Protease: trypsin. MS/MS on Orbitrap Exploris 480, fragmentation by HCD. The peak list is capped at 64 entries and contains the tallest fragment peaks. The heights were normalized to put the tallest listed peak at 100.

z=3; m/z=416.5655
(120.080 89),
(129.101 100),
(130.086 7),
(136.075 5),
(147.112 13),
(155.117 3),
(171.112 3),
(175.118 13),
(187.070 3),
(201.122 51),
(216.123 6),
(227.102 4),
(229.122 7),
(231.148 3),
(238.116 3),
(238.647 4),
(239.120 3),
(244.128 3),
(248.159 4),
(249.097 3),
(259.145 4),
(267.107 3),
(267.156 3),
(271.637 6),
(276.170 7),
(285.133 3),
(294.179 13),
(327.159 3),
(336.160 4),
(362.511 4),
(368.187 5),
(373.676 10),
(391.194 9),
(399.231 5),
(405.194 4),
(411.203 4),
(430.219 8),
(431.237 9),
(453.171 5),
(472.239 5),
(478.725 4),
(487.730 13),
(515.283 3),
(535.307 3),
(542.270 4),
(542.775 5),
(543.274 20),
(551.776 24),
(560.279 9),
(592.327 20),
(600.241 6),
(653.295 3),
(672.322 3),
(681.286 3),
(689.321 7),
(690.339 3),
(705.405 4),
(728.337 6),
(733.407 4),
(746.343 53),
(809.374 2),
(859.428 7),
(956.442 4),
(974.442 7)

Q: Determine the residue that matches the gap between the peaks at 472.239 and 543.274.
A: Observed 71.035, residue mass 71.037, matched to alanine (A).

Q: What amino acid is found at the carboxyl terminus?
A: Lysine (K)

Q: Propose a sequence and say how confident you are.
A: KEDVAIGSSITK, probability 0.98

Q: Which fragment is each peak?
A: 129.101 -> y1-H2O, 130.086 -> y1-NH3, 147.112 -> y1, 248.159 -> y2, 472.239 -> b4, 515.283 -> a5, 535.307 -> y5, 542.775 -> b11-NH3²⁺, 543.274 -> b5, 592.327 -> y6, 705.405 -> y7